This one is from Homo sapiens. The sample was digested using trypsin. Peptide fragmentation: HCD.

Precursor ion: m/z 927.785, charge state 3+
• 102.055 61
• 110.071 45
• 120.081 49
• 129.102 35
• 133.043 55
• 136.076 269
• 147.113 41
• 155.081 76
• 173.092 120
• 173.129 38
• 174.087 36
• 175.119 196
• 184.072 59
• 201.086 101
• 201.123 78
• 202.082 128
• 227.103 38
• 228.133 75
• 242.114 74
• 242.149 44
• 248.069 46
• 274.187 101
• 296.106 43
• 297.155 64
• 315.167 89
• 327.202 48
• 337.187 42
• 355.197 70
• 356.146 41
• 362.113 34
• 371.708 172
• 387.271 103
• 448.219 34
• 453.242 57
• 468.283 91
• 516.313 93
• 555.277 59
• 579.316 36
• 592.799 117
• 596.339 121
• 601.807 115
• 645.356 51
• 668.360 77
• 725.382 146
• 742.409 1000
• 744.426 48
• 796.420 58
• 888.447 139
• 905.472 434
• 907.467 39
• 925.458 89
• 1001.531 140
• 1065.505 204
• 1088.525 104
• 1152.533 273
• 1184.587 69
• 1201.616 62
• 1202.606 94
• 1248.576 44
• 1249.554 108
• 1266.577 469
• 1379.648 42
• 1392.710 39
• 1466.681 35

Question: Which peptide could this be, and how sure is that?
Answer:
1) AEPGSLLQEYINSINSC(+57.02)YPEEIVR, 0.99

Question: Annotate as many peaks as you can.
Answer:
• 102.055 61 imm(E)
• 110.071 45 ?
• 120.081 49 ?
• 129.102 35 ?
• 133.043 55 imm(C(cam))
• 136.076 269 imm(Y)
• 147.113 41 ?
• 155.081 76 internal PG
• 173.092 120 a2
• 173.129 38 internal SL-CO
• 174.087 36 internal NS-CO
• 175.119 196 y1
• 184.072 59 internal NS-H2O
• 201.086 101 b2
• 201.123 78 internal SL
• 202.082 128 internal NS
• 227.103 38 internal EP
• 228.133 75 internal IN
• 242.114 74 internal PGS
• 242.149 44 internal LQ
• 248.069 46 internal SC(+57.02)
• 274.187 101 y2
• 296.106 43 ?
• 297.155 64 internal INS-H2O
• 315.167 89 internal INS
• 327.202 48 ?
• 337.187 42 ?
• 355.197 70 internal PGSL
• 356.146 41 internal PEE
• 362.113 34 internal NSC(+57.02)
• 371.708 172 y6 2+
• 387.271 103 y3
• 448.219 34 ?
• 453.242 57 y7 2+
• 468.283 91 internal PGSLL
• 516.313 93 y4
• 555.277 59 b6
• 579.316 36 ?
• 592.799 117 ?
• 596.339 121 internal PGSLLQ
• 601.807 115 ?
• 645.356 51 y5
• 668.360 77 b7
• 725.382 146 y6-NH3
• 742.409 1000 y6
• 744.426 48 ?
• 796.420 58 b8
• 888.447 139 y7-NH3
• 905.472 434 y7
• 907.467 39 ?
• 925.458 89 b9
• 1001.531 140 ?
• 1065.505 204 y8
• 1088.525 104 b10
• 1152.533 273 y9
• 1184.587 69 b11-NH3
• 1201.616 62 b11
• 1202.606 94 ?
• 1248.576 44 y10-H2O
• 1249.554 108 y10-NH3
• 1266.577 469 y10
• 1379.648 42 ?
• 1392.710 39 ?
• 1466.681 35 y12

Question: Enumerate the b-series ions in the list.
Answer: b2, b6, b7, b8, b9, b10 and b11.